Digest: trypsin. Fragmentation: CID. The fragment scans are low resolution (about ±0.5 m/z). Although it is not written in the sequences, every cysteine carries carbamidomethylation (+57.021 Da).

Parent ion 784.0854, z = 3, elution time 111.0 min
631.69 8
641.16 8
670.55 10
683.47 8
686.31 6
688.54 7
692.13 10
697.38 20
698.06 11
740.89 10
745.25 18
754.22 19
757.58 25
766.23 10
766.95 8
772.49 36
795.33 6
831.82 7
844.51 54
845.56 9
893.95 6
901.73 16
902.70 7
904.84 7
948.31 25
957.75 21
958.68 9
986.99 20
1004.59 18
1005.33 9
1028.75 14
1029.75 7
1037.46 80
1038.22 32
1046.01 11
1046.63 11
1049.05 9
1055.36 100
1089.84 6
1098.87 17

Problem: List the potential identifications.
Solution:
* LQTLSDDEK[+8.0142]LELLSSDGMLVK[+8.0142], 0.99

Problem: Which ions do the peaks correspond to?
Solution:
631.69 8 unassigned
641.16 8 b11^2
670.55 10 y6
683.47 8 unassigned
686.31 6 unassigned
688.54 7 b12-H2O^2
692.13 10 unassigned
697.38 20 b12^2
698.06 11 unassigned
740.89 10 unassigned
745.25 18 b13-H2O^2
754.22 19 b13^2
757.58 25 y7
766.23 10 unassigned
766.95 8 unassigned
772.49 36 unassigned
795.33 6 unassigned
831.82 7 unassigned
844.51 54 y8
845.56 9 y8 isotope
893.95 6 unassigned
901.73 16 unassigned
902.70 7 unassigned
904.84 7 y16^2
948.31 25 y17^2
957.75 21 y9
958.68 9 y9 isotope
986.99 20 unassigned
1004.59 18 y18^2
1005.33 9 unassigned
1028.75 14 unassigned
1029.75 7 unassigned
1037.46 80 unassigned
1038.22 32 unassigned
1046.01 11 unassigned
1046.63 11 unassigned
1049.05 9 b19^2
1055.36 100 y19^2
1089.84 6 b20-H2O^2
1098.87 17 b20^2

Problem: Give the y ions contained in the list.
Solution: y6, y7, y8, y9, y16, y17, y18 and y19.

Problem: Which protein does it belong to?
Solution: Uncharacterized protein (NWMN_0775, A0A0H3KF92), residues 73 to 93.